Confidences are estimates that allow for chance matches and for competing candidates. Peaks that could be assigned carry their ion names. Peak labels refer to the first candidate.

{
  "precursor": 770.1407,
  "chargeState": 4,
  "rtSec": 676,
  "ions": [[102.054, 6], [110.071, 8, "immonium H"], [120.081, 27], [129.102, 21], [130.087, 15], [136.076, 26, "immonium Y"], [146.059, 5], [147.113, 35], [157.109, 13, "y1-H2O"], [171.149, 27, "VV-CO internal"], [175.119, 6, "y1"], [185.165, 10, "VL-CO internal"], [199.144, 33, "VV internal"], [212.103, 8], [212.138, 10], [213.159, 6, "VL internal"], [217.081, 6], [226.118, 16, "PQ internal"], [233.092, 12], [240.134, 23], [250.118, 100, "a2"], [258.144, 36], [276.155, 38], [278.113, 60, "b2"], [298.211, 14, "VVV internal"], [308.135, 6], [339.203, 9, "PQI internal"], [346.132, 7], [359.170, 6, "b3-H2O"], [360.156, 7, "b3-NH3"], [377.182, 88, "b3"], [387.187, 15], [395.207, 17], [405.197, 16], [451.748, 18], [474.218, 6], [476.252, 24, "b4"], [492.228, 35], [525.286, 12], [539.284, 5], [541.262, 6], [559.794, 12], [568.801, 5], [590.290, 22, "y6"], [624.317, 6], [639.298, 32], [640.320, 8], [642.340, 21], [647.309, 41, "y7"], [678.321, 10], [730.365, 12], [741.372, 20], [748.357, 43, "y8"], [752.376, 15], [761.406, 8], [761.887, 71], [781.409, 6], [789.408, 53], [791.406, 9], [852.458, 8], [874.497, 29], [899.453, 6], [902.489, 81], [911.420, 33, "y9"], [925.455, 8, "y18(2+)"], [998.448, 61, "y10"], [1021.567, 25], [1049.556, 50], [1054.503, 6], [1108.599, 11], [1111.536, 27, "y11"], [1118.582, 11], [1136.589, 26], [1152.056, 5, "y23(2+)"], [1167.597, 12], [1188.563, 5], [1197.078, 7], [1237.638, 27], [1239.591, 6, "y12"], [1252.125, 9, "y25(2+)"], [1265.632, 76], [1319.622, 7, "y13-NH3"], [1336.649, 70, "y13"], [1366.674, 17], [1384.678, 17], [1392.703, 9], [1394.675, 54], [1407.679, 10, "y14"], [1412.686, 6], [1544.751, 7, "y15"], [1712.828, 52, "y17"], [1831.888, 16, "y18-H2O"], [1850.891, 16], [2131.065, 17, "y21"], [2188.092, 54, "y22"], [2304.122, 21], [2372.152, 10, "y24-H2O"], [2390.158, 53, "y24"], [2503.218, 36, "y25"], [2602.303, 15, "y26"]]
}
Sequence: NYVVVLSDGPALHPAHAPQISYTGPSSSGR [99%]
Error: -1.0 ppm
Stretches of unproven order: N1-Y2, P10-L12, P14-A15, P25-G29

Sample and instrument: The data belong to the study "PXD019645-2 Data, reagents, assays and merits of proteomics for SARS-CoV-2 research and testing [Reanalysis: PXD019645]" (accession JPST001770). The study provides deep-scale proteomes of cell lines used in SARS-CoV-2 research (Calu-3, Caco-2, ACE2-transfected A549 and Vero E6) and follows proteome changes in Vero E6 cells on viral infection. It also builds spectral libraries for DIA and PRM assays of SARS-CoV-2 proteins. Digestion: trypsin. Acquisition instrument: Orbitrap Fusion Lumos.